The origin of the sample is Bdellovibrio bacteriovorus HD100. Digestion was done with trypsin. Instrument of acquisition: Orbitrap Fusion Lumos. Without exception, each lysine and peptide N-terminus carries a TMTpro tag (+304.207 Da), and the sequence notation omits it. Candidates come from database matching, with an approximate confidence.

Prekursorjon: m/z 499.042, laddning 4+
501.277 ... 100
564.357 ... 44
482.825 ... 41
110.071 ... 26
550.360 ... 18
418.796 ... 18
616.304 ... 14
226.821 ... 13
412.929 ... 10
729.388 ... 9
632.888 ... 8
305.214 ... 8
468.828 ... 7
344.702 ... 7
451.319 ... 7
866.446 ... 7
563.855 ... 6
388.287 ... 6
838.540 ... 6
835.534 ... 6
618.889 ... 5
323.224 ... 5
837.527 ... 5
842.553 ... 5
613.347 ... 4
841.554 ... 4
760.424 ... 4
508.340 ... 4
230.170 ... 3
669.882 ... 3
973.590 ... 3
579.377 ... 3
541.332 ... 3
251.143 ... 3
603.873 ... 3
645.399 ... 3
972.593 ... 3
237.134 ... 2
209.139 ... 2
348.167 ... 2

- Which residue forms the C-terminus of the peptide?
  Arginine [R].

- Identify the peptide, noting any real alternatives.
  VKQYHIDPSAAR [secure]

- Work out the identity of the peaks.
  y5 501.28 | b4 2+ 564.36 | b3 2+ 482.83 | imm(H) 110.07 | b2 2+ 418.80 | y6 616.30 | y7 729.39 | b5 2+ 632.89 | whole tag 305.21 | y8 866.45 | y5 2+ 251.14